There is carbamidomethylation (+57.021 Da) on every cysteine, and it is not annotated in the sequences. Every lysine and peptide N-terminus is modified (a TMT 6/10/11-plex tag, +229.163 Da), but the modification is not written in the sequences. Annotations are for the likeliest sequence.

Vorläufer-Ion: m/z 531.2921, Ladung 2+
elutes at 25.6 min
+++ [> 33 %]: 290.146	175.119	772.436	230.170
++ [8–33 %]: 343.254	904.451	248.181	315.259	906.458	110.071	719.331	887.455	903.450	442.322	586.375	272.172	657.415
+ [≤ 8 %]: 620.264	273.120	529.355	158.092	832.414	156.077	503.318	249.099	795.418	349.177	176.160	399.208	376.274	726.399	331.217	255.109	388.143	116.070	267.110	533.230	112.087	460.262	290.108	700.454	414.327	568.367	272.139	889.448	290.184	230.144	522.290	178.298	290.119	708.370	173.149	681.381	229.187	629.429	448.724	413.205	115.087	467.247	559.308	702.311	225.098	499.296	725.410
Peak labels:
175.12 y(1)+ +R
290.15 y(2)+ +D
533.23 y(5)+ +GAD
620.26 y(6)+ +S
719.33 y(7)+ +V
343.25 b(1)+ +I
442.32 b(2)+ +V
529.36 b(3)+ +S
586.38 b(4)+ +G
657.42 b(5)+ +A
772.44 b(6)+ +D
158.09 y(1)-NH3+
272.14 y(2)-H2O+
273.12 y(2)-NH3+
388.14 y(3)-NH3+
702.31 y(7)-NH3+
568.37 b(4)-H2O+
315.26 a(1)+
414.33 a(2)+
522.29 precursor-H2O++
112.09 immonium R-NH3
230.17 intact tag
Match: IVSGADDR [confident, 99%]
Chemical formula: C41[13C]4H77N12[15N]O16
Theoretical neutral mass: 1060.5716 Da
Intensity explained: 65%
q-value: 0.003
Termini: one end was not made by the enzyme

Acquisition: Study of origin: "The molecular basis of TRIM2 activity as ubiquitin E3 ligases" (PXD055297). Organisms in this study: Homo sapiens and Mus musculus. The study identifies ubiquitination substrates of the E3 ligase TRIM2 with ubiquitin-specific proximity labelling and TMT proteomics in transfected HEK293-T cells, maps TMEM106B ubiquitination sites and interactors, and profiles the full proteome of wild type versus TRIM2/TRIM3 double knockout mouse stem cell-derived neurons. Recorded for this sample: method: TMT isobaric labelling, high pH reversed-phase fractionation, nanoLC-MS/MS DDA; fraction: fraction 7. The proteins had been digested by trypsin. MS/MS fragmentation: HCD.